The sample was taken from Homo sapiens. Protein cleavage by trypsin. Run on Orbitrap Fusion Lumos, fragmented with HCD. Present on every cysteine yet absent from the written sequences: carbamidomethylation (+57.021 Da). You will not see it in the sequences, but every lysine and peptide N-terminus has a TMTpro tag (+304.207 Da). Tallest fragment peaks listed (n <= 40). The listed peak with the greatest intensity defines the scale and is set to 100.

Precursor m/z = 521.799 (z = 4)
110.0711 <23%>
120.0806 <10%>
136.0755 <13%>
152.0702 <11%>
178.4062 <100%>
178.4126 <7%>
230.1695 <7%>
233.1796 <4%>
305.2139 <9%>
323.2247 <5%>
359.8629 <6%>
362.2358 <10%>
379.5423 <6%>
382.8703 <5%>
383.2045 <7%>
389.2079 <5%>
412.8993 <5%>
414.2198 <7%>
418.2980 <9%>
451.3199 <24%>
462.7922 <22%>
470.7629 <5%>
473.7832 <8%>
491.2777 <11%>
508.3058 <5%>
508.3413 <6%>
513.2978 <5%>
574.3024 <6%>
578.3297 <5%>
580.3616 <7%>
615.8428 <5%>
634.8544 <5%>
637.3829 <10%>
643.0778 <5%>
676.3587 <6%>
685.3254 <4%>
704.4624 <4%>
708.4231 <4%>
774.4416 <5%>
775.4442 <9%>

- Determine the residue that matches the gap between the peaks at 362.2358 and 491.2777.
  Gap 129.0419: glutamate (E), residue mass 129.0426.

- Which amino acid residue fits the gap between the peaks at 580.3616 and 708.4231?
  Peak-to-peak difference 128.0615; matches glutamine (Q), residue mass 128.0586.

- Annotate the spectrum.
  451.3199 -> y1, 110.0711 -> immonium H, 491.2777 -> b2, 362.2358 -> b1, 305.2139 -> intact tag, 580.3616 -> y2, 414.2198 -> b6^2, 359.8629 -> b8^3, 470.7629 -> b7^2, 708.4231 -> y3

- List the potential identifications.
  GEAHGALHSVIQEK 99%

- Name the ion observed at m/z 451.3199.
  m/z 451.3199 is identified as y1, representing the last residue (K), charge 1+.

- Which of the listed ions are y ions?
  y1, y2 and y3.

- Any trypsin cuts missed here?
  No missed sites.